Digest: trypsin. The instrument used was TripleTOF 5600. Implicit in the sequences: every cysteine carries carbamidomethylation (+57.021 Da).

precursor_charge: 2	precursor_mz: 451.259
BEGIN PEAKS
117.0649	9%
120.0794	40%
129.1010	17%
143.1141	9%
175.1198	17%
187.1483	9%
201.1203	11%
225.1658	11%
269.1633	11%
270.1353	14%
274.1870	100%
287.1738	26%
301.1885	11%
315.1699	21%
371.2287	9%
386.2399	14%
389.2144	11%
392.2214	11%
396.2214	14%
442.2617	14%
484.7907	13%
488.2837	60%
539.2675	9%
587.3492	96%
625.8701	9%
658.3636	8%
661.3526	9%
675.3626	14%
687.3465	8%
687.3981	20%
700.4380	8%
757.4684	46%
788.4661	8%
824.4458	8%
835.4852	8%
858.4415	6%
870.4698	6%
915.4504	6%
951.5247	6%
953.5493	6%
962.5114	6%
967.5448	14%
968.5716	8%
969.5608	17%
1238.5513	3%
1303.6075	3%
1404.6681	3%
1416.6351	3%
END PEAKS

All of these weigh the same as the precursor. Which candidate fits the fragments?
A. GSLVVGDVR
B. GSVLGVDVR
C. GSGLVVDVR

(C)
Matching b and y ions: 4 for A, 5 for B and 8 for C.

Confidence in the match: secure, 99%
Ion assignments: {"117.0649": "a2", "175.1198": "y1", "274.1870": "y2", "287.1738": "a4", "315.1699": "b4", "389.2144": "y3", "396.2214": "b5-H2O", "442.2617": "prec-H2O++", "488.2837": "y4", "587.3492": "y5", "700.4380": "y6", "757.4684": "y7"}